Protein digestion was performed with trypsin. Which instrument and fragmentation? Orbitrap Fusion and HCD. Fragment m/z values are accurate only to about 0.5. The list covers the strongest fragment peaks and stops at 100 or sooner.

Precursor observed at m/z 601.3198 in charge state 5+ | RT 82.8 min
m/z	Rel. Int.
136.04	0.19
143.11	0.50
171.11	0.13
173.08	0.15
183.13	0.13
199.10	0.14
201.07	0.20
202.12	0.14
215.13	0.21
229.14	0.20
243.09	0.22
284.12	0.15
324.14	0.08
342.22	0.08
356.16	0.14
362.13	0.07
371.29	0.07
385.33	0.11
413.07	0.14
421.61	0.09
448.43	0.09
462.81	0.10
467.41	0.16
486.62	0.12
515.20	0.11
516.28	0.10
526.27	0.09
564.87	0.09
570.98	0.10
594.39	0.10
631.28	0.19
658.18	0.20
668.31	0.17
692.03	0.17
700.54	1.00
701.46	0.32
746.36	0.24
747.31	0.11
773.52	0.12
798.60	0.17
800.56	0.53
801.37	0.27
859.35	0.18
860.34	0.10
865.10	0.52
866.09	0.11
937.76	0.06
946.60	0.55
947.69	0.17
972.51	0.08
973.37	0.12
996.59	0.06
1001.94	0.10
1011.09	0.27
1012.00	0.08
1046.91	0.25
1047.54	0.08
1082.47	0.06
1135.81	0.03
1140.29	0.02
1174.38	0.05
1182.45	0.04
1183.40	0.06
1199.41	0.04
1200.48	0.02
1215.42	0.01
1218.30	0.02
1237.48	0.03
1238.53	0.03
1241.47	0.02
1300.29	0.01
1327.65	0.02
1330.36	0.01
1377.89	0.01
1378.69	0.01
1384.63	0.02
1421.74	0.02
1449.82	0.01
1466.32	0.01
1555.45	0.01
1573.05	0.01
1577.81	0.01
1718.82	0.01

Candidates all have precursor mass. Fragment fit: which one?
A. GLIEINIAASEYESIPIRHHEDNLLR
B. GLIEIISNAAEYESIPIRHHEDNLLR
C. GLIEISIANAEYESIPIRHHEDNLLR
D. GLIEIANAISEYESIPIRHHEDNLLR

B = GLIEIISNAAEYESIPIRHHEDNLLR. Matches (b and y ions) = 15 for A, 17 for B, 15 for C and 14 for D.

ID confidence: almost certain, 99%
Peak identities:
136.04 → imm(Y)
143.11 → a2
171.11 → b2
201.07 → y3^2
284.12 → b3
385.33 → a4
413.07 → b4
515.20 → y4
526.27 → b5
700.54 → y11^2
746.36 → b14^2
800.56 → y13^2
865.10 → y14^2
946.60 → y15^2
1011.09 → y16^2
1046.91 → y17^2
1082.47 → y18^2
1182.45 → y20^2